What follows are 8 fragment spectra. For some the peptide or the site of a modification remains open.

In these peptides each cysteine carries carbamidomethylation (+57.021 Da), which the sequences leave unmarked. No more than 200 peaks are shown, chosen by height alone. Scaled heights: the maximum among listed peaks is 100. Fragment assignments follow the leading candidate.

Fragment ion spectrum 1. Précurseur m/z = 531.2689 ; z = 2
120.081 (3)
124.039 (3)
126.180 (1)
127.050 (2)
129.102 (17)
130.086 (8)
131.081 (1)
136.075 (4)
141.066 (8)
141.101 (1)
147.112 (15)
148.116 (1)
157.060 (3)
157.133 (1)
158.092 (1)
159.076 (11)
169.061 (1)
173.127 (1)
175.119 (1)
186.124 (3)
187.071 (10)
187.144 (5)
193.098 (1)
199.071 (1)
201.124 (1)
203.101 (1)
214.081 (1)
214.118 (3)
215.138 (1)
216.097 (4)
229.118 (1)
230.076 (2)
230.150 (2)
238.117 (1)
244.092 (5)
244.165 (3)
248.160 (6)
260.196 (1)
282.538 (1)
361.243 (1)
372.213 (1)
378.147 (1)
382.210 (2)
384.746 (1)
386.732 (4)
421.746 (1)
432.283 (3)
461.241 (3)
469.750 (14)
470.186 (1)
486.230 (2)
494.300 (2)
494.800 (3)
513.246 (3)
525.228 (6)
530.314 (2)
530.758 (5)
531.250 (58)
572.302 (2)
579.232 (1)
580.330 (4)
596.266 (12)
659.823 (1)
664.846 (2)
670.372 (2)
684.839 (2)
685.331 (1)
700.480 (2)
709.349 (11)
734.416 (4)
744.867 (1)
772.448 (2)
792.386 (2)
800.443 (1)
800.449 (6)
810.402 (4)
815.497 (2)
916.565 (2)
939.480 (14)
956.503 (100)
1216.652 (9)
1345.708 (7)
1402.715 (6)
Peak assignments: nothing assigned
First choice: unidentified
Measured neutral mass: 1060.523 Da

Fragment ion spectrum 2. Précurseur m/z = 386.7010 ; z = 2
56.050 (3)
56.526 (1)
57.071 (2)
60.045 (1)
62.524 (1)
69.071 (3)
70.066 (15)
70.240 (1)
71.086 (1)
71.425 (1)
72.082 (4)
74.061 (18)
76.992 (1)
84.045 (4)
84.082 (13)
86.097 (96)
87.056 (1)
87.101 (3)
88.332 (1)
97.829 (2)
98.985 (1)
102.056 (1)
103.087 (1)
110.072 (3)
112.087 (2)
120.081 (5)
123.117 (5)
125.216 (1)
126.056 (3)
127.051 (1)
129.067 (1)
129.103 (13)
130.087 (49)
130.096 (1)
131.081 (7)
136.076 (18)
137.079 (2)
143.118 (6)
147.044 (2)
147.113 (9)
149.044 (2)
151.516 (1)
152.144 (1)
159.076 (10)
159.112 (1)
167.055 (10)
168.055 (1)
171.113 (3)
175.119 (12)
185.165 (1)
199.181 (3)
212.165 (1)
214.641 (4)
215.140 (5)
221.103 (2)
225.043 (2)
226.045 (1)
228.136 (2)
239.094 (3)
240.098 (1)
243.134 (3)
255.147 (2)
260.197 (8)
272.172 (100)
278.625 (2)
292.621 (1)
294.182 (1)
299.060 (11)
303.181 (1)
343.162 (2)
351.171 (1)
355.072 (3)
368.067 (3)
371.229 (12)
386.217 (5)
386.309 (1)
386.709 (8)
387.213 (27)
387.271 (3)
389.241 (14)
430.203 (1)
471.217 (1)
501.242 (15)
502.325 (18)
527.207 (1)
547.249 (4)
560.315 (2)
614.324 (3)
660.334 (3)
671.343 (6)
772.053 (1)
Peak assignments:
mz,ion
175.119,y1
272.172,y2
501.242,y4
614.324,y5
671.343,y6
159.076,b2
255.147,y2-NH3
74.061,a1
131.081,a2
143.118,int. GI-CO
171.113,int. GI
228.136,int. IN
343.162,int. IND
70.066,imm(P)
86.097,imm(L/I)
87.056,imm(N)
112.087,imm(R-NH3)
87.101,imm(L/I) 13C
First choice: TGINDPR
Posterior probability: 0.70
Competing matches: -
Measured neutral mass: 771.387 Da

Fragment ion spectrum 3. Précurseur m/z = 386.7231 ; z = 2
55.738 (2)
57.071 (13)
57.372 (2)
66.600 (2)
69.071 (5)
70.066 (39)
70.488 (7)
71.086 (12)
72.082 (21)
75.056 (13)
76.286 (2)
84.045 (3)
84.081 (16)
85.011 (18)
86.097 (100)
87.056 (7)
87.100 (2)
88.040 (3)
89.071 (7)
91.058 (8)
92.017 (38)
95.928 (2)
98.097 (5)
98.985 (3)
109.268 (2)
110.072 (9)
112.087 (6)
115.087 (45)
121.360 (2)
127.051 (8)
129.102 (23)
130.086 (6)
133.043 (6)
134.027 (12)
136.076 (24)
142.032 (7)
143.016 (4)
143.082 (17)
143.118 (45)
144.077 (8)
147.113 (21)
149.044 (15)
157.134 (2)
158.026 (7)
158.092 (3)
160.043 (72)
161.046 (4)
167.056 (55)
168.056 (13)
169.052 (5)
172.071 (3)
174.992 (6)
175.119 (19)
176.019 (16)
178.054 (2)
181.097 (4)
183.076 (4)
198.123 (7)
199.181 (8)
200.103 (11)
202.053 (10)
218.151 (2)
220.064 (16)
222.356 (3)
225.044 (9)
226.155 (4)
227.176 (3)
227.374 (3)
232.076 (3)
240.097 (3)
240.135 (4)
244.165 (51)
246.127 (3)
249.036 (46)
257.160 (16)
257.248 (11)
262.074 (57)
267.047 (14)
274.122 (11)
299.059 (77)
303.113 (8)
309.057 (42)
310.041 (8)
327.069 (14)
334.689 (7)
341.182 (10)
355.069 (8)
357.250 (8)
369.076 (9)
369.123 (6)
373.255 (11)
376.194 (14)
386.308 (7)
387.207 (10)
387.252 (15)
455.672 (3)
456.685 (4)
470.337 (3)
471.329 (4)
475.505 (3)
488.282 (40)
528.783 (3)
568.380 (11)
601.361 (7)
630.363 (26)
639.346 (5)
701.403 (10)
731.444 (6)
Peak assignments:
mz,ion
147.113,y1
244.165,y2
357.250,y3
470.337,y4
630.363,y5
701.403,y6
143.082,b2
303.113,b3
129.102,y1-H2O
130.086,y1-NH3
226.155,y2-H2O
115.087,a2
387.207,int. CLL
70.066,imm(P)
84.081,imm(K-NH3)
86.097,imm(L/I)
133.043,imm(C(cam))
87.100,imm(L/I) 13C
First choice: AACLLPK
Posterior probability: 0.90
Competing matches: -
Monoisotopic mass: 771.4313 Da; Explained intensity: 27%; Species: Homo sapiens; Measured neutral mass: 771.432 Da

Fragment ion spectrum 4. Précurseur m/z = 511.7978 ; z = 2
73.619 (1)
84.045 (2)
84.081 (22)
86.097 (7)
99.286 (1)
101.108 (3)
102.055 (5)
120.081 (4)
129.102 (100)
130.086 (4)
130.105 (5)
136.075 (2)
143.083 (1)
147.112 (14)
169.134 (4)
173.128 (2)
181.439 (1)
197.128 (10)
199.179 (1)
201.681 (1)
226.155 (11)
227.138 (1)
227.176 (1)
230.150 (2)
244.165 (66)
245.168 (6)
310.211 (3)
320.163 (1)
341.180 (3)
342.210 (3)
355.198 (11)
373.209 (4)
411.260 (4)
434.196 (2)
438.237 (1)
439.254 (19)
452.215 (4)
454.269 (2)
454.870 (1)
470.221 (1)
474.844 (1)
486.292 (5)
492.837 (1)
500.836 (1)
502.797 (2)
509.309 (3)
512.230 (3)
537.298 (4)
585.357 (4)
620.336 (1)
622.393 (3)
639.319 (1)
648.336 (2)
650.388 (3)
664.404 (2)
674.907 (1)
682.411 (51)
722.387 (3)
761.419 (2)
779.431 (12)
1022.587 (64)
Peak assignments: nothing assigned
First choice: no reliable match
Measured neutral mass: 1021.581 Da

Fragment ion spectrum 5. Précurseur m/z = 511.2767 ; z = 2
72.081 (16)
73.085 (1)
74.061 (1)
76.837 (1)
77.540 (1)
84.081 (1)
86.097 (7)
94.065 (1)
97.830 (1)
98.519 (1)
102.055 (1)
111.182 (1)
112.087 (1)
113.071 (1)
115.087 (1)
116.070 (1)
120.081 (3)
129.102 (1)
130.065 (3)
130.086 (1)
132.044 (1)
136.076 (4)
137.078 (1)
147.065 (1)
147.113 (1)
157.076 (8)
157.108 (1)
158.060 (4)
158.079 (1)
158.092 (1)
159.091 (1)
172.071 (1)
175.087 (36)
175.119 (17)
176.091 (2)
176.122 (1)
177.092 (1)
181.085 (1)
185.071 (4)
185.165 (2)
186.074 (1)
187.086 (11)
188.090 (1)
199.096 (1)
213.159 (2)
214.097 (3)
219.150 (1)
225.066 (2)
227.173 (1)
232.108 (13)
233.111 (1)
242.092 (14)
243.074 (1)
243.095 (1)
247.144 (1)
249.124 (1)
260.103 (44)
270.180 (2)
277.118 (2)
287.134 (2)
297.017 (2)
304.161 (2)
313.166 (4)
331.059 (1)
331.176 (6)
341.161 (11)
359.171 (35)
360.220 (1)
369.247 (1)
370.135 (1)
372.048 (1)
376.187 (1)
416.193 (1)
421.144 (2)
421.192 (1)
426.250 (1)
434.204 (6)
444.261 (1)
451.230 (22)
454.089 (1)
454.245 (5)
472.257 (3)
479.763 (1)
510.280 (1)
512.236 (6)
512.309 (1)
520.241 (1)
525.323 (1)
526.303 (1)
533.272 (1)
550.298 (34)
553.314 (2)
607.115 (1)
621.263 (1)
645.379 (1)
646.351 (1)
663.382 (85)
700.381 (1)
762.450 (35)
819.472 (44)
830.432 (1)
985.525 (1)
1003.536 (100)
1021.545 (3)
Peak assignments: nothing assigned
First choice: none found
Measured neutral mass: 1020.539 Da

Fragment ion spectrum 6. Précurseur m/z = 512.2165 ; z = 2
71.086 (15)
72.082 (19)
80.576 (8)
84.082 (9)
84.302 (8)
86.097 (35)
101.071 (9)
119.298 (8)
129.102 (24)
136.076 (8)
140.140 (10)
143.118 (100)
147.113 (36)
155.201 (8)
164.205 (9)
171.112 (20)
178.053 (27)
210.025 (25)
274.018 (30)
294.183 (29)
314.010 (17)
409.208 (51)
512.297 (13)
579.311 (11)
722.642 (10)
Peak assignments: nothing assigned
First choice: unknown
Measured neutral mass: 1022.418 Da

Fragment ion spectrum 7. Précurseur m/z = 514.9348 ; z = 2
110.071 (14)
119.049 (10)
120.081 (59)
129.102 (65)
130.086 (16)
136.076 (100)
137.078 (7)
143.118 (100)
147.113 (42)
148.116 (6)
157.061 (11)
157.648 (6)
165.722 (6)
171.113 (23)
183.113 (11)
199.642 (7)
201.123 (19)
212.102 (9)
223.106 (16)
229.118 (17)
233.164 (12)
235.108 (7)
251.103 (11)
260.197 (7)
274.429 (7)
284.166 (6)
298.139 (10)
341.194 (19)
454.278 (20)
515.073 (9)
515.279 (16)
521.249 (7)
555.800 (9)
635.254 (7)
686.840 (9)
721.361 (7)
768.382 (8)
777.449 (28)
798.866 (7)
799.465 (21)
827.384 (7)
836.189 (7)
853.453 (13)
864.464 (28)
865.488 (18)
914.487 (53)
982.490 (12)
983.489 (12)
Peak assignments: nothing assigned
First choice: unknown
Measured neutral mass: 1027.855 Da

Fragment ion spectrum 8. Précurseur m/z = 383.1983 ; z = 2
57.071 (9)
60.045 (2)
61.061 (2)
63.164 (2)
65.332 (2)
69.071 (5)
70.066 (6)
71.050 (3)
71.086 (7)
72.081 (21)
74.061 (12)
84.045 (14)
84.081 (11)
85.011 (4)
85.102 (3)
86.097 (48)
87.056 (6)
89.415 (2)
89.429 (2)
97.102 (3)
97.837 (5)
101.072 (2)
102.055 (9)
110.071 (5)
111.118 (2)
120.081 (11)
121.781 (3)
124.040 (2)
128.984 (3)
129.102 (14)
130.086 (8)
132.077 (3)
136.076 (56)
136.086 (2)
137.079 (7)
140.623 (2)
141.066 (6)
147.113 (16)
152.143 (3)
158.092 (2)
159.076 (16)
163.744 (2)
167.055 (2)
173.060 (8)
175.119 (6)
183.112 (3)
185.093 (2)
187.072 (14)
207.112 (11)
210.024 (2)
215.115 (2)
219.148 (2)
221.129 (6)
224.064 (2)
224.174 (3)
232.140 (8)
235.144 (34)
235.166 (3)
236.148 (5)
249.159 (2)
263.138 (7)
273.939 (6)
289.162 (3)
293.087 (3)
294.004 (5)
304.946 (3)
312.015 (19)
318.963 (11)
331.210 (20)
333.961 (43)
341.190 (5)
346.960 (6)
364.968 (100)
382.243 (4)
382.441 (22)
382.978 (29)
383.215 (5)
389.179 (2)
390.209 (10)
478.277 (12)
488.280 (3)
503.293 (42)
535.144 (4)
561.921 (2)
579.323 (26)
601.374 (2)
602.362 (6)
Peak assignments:
mz,ion
175.119,y1
232.140,y2
331.210,y3
478.277,y4
579.323,y5
187.072,b2
158.092,y1-NH3
215.115,y2-NH3
159.076,a2
72.081,imm(V)
74.061,imm(T)
84.045,imm(E-H2O)
102.055,imm(E)
120.081,imm(F)
First choice: GETFVGR
Posterior probability: 0.80
Competing matches: -
Measured neutral mass: 764.382 Da

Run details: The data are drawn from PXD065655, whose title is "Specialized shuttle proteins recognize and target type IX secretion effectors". Sample organism: Flavobacterium johnsoniae. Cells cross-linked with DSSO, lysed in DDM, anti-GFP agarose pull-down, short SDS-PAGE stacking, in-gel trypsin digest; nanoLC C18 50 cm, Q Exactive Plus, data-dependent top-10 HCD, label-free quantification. Proteolysis: trypsin. These spectra were measured on Q Exactive Plus. Note that fragments of known charge are reported as if singly charged.